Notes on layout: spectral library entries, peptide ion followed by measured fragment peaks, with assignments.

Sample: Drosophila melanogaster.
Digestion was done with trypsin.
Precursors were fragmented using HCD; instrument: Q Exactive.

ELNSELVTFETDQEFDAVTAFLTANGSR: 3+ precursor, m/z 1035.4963
215.138	65	a2
243.133	54	b2
249.124	85	internal-TF
254.150	85	internal-AVT-H2O
258.109	65	internal-QE
272.162	87	internal-AVT
319.172	109	y3
330.165	93	internal-SEL
331.124	92	internal-NSE
334.138	100	internal-FDA
339.165	89	b3-H2O
360.192	62	?
408.186	56	?
416.189	62	y4-NH3
426.201	110	b4-H2O
433.212	141	y4
444.210	94	b4
456.172	73	?
474.179	107	internal-ETDQ
504.254	227	y5
520.208	82	?
528.238	83	?
537.227	68	?
538.219	78	?
555.236	116	b5-H2O
573.251	118	b5
587.293	75	y6-H2O
589.293	56	?
603.317	118	?
605.300	579	y6
651.299	67	?
668.324	116	b6-H2O
672.323	69	?
686.335	186	b6
704.297	61	?
718.383	437	y7
766.382	70	?
767.390	114	b7-H2O
768.376	184	b7-NH3
785.398	166	b7
798.366	70	?
818.441	70	?
864.435	89	?
865.450	756	y8
868.446	86	b8-H2O
869.438	90	?
936.490	486	y9
1006.465	68	?
1037.534	999	y10
1045.522	70	?
1092.579	83	?
1113.435	128	?
1135.581	91	?
1136.605	323	y11
1145.545	91	b10-NH3
1207.641	187	y12
1208.626	95	?
1286.636	74	?
1322.662	171	y13
1323.668	237	y13 isotope
1469.713	163	?
1470.740	134	?
1598.787	86	y15
2703.434	80	?
Estimated confidence: 0.99

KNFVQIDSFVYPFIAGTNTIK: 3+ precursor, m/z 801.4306
217.133	383	internal-PF-CO
233.128	40	internal-YP-CO
233.164	39	internal-FI-CO
245.128	407	internal-PF
260.196	48	y2
261.121	51	internal-YP
261.157	80	internal-FI
289.153	45	?
332.122	41	internal-DSF-H2O
350.133	39	internal-DSF
356.155	52	?
358.212	152	internal-PFI
361.184	47	internal-NFV
361.241	54	y3
374.164	53	internal-GTNT
408.188	54	internal-YPF
427.190	61	?
429.248	80	internal-PFIA
445.203	53	?
449.201	44	internal-DSFV
469.239	51	?
472.257	35	b4-NH3
473.196	45	?
475.288	79	y4
489.286	80	?
531.303	185	y10++
540.276	97	b9++
558.285	49	?
569.307	37	?
576.331	92	y5
600.310	41	b5-NH3
612.833	72	y11++
615.345	40	y6-H2O
617.339	138	b5
633.354	490	y6
686.380	55	y7-H2O
687.367	48	y7-NH3
690.343	39	?
704.391	713	y7
730.422	111	b6
784.392	61	b13-H2O++
799.465	35	y8-H2O
817.475	475	y8
845.449	97	b7
897.477	39	?
914.471	158	b8-H2O
932.481	183	b8
947.516	36	y9-NH3
964.543	316	y9
966.563	41	?
998.469	115	?
1043.586	74	y10-H2O
1044.574	81	y10-NH3
1051.551	63	a9
1061.594	999	y10
1079.548	430	b9
1150.617	49	a10
1160.604	47	b10-H2O
1161.596	76	b10-NH3
1178.617	441	b10
1224.658	190	y11
1323.706	41	?
1324.672	50	?
1341.678	178	b11
Estimated confidence: 0.99

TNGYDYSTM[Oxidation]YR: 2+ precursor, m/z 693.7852
101.071	17	?
110.071	52	?
119.049	45	?
120.081	17	?
126.055	21	?
126.092	17	?
129.102	27	?
130.086	15	?
136.076	999	imm Y
147.113	31	?
166.061	23	?
175.119	81	y1
181.061	35	?
187.144	17	?
188.071	17	?
193.097	83	internal-GY-CO
199.071	251	b2-NH3
221.091	29	internal-GY
227.139	14	?
228.134	34	?
229.119	36	?
233.092	15	internal-YS-H2O
233.128	44	?
246.145	43	?
251.102	67	internal-YS
251.150	25	?
256.092	206	b3-NH3
261.123	38	?
279.097	115	internal-YD
292.129	19	?
321.155	18	y2-NH3
336.119	58	internal-GYD
338.182	76	y2
373.153	31	?
389.180	66	?
391.160	189	?
395.203	21	?
404.193	14	?
409.208	15	?
419.155	114	b4-NH3
479.224	21	?
481.239	82	?
485.219	42	y3
488.175	27	?
506.187	29	?
506.259	57	?
516.172	47	?
522.265	67	y4-CH4SO
534.182	142	b5-NH3
586.265	104	y4
609.298	260	y5-CH4SO
673.296	297	y5
772.362	220	y6-CH4SO
774.357	23	?
836.360	190	y6
869.373	25	?
887.388	259	y7-CH4SO
933.379	28	y7-H2O
951.386	216	y7
966.416	15	?
1050.446	23	y8-CH4SO
1069.517	17	?
1107.476	14	y9-CH4SO
1114.448	22	y8
Estimated confidence: 0.99

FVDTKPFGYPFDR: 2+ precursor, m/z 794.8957
110.936	17	?
110.945	19	?
120.081	210	imm F
129.102	345	?
136.076	28	imm Y
175.071	17	?
175.119	175	y1
183.076	17	?
189.087	21	internal-DT-CO
200.103	29	?
212.139	37	internal-TK-H2O
215.138	18	?
217.081	71	internal-DT
217.133	34	internal-PF-CO
219.149	250	a2
230.149	123	internal-TK
243.133	24	?
245.128	30	internal-PF
247.143	126	b2
276.166	20	?
283.140	23	?
298.138	25	internal-VDT-H2O
302.150	28	internal-PFG
316.149	23	internal-VDT
327.166	73	internal-DTK-H2O
345.177	29	internal-DTK
347.203	49	?
360.154	21	internal-PFD
362.170	134	b3
379.197	20	?
397.208	52	?
435.222	17	a4
437.218	39	y3
445.210	19	b4-H2O
463.219	65	b4
464.229	18	?
465.216	30	internal-PFGY
484.241	17	?
499.740	40	y8++
517.240	58	y4-NH3
517.311	23	?
534.267	110	y4
563.787	32	y9++
571.272	37	?
573.303	20	b5-H2O
614.308	15	y10++
697.328	26	y5
703.387	63	?
754.351	85	y6
818.415	47	b7-NH3
824.362	19	?
862.368	22	?
901.418	66	y7
933.442	44	?
980.465	27	y8-H2O
981.453	41	y8-NH3
990.463	226	?
998.471	999	y8
1126.568	52	y9
1227.618	36	y10
1315.590	58	?
1325.594	18	?
1342.641	79	y11
1414.669	20	b12
Estimated confidence: 0.99